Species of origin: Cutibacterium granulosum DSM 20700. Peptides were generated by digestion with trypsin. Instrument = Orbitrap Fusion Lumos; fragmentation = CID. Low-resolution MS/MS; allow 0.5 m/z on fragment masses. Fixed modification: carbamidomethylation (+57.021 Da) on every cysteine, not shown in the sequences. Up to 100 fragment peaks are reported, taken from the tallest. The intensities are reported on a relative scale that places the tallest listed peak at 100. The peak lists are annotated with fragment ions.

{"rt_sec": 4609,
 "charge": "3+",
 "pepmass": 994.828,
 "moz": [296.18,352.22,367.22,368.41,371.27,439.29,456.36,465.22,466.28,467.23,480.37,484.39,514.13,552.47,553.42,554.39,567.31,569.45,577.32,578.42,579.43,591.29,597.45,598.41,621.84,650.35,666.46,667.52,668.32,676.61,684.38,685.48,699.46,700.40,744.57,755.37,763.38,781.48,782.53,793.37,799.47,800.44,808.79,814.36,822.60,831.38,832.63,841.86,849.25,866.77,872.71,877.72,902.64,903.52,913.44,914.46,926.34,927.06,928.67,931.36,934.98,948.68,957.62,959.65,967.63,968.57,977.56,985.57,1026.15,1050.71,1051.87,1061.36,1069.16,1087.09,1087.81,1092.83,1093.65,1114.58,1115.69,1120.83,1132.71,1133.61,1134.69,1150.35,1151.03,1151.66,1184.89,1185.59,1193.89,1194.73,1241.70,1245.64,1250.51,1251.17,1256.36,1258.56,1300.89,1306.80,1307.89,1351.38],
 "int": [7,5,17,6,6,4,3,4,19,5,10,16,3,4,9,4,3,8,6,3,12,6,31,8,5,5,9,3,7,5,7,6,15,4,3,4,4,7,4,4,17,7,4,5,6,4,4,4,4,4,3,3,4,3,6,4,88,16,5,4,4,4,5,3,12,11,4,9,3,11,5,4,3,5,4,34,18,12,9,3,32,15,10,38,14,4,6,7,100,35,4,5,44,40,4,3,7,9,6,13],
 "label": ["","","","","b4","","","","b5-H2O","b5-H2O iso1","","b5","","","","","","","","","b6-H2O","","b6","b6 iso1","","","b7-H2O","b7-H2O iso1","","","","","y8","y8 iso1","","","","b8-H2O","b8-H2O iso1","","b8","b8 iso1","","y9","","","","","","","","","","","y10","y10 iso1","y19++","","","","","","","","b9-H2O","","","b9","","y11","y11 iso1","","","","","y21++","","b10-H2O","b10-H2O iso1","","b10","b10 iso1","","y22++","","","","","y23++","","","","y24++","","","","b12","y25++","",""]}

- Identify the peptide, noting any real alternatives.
  AIVSLLSDWFPATTGEMIHVDGGLHSTGA, very strong, 99%